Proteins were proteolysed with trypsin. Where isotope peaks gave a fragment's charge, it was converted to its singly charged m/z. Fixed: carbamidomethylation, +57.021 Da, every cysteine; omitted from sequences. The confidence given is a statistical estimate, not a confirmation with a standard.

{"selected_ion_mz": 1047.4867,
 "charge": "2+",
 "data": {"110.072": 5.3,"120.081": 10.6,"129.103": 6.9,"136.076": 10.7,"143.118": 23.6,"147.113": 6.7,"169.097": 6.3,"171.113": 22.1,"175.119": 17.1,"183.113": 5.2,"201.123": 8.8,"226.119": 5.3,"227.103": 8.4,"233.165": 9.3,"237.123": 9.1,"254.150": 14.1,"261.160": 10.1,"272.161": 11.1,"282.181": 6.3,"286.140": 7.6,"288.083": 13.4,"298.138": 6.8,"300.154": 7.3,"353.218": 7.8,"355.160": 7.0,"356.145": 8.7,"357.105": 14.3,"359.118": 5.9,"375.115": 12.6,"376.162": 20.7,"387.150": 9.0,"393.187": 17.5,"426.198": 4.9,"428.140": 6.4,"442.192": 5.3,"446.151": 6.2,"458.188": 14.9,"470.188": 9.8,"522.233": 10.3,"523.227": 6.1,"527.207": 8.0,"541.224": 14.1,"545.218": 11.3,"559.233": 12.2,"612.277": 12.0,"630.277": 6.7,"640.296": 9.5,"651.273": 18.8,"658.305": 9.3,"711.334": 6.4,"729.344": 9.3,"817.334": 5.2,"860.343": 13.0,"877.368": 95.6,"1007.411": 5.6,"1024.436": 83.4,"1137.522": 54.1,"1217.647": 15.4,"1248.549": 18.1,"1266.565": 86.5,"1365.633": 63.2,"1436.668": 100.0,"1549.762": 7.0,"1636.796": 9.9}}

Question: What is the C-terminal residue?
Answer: Arginine, written R.

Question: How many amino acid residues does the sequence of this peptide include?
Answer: Its length is 18 residues.

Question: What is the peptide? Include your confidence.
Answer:
1. AVDGDSIAVEIFPEEEW(diox)R (very likely)

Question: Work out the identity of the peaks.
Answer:
ion	m/z
immonium F	120.08
a2	143.12
b2	171.11
y1	175.12
int(SI-H2O)	183.11
int(SI)	201.12
int(PE)	227.10
int(IF-CO)	233.17
int(SIA-H2O)	254.15
int(IF)	261.16
int(SIA)	272.16
b3	286.14
int(DGD)	288.08
int(AVE)	300.15
int(PEE)	356.15
int(DGDS)	375.12
y2-NH3	376.16
int(VDGD)	387.15
y2	393.19
b5	458.19
y3	522.23
b6-H2O	527.21
b6	545.22
b7-H2O	640.30
y4	651.27
b7	658.31
b8-H2O	711.33
b8	729.34
y6-NH3	860.34
y6	877.37
y7-NH3	1007.41
y7	1024.44
y8	1137.52
y9-H2O	1248.55
y9	1266.57
y10	1365.63
y11	1436.67
y12	1549.76
y13	1636.80

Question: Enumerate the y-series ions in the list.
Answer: y1, y2, y3, y4, y6, y7, y8, y9, y10, y11, y12 and y13.

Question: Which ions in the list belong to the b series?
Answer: b2, b3, b5, b6, b7 and b8.